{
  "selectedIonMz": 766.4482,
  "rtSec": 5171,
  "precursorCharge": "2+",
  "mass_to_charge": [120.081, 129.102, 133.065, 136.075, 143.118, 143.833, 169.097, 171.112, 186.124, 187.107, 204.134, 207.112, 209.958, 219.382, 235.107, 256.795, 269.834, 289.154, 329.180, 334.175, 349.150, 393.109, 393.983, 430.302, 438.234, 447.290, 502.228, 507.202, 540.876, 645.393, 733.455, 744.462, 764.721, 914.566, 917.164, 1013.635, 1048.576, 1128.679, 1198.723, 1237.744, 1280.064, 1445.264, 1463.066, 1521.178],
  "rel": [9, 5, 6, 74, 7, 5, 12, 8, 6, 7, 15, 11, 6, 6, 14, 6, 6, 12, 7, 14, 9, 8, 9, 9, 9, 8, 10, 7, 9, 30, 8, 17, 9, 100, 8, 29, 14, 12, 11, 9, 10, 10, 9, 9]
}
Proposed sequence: VAYANVGLVSQLLGK
Reliability: 99%
Modified residues: none
Error: +3.2 ppm
Share of listed intensity explained: 64%
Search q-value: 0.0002
Protein's organism: Candidatus Thiodictyon
Measured neutral mass: 1530.882 Da
Peaks accounted for: 129.10 [y1-18], 136.08 [Imm-Y], 143.12 [a2], 171.11 [b2], 186.12 [y2-18], 187.11 [y2-17], 204.13 [y2], 207.11 [internal AY-28], 235.11 [internal AY], 329.18 [internal SQL], 334.18 [b3], 349.15 [internal YAN], 430.30 [y4], 502.23 [b5-17], 645.39 [y6], 744.46 [y7], 914.57 [y9], 1013.64 [y10], 1198.72 [y12]

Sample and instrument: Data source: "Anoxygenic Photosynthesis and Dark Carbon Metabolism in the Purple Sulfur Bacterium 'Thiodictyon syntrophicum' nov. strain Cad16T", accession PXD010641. Sample species: Candidatus Thiodictyon syntrophicum str. Cad16. Cell pellets lysed in sodium deoxycholate, sonicated, digested with iST kit; nanoLC C18 column, Q Exactive DDA, label-free quantification with MaxQuant. Sample conditions: strain: Cad16T; genome: GCA_002813775.1; material: cells from in situ dialysis bag culture; medium: autotrophic Pfennig's medium II; setting: Lake Cadagno chemocline, in situ. Protein cleavage by trypsin. Acquired on Q Exactive with HCD.